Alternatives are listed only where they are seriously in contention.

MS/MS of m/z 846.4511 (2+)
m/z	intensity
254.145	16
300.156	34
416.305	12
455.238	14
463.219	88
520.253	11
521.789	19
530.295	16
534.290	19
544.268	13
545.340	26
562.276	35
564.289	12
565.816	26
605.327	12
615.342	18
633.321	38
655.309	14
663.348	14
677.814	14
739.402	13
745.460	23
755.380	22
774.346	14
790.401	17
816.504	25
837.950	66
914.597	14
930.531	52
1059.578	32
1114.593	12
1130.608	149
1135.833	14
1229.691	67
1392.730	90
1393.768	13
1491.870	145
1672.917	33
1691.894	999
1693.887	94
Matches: {"EAVYVAENASLELKR": 0.99}
Calculated mass: 1690.8890 Da
Explained intensity: 79%
Source protein: T9SS C-terminal target domain-containing protein (SAMN05444388_104392, A0A1M5N246)
Species: Flavobacterium johnsoniae
Stretches of unproven order: E1-V3, S10-L11, L13-R15
Ion assignments: 416.305 is y3 +LKR | 545.340 is y4 +E | 745.460 is y6 +SL | 816.504 is y7 +A | 930.531 is y8 +N | 1059.578 is y9 +E | 530.295 is y9^2 | 1130.608 is y10 +A | 565.816 is y10^2 | 1229.691 is y11 +V | 615.342 is y11^2 | 1392.730 is y12 +Y | 300.156 is b3 +EAV | 463.219 is b4 +Y | 562.276 is b5 +V | 633.321 is b6 +A | 521.789 is y9-NH3^2 | 544.268 is b5-H2O | 534.290 is a5 | 605.327 is a6 | 837.950 is precursor-NH3^2 | 1691.894 is precursor

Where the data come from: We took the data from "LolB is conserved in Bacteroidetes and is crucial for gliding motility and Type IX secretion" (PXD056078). Species of origin: Flavobacterium johnsoniae. The proteins underwent trypsin digestion. Instrument | timsTOF Pro.